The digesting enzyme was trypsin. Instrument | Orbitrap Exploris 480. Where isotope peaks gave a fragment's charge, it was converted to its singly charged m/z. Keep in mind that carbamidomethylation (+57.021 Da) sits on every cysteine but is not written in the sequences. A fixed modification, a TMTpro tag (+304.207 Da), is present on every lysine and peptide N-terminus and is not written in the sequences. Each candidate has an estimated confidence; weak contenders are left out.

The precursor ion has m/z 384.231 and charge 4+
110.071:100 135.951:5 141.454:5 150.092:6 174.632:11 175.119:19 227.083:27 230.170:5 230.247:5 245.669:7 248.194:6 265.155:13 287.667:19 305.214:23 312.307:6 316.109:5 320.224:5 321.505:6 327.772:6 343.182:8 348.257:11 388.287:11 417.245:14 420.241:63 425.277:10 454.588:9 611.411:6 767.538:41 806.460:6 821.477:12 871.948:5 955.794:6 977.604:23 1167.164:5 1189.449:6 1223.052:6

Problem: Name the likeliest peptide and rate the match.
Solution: DHQKLER, 0.99

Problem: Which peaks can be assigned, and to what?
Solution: 175.119 (y(1)), 417.245 (y(3)), 425.277 (y(4)(2+)), 977.604 (y(5)), 420.241 (b(1)), 343.182 (b(3)(2+)), 110.071 (immonium H), 305.214 (whole tag)

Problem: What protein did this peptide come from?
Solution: Calcium/calmodulin-dependent protein kinase type II subunit alpha (Camk2a, P11275), residues 53 to 59 (shared; other genes: 3).

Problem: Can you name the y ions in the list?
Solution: y1, y3, y4 and y5.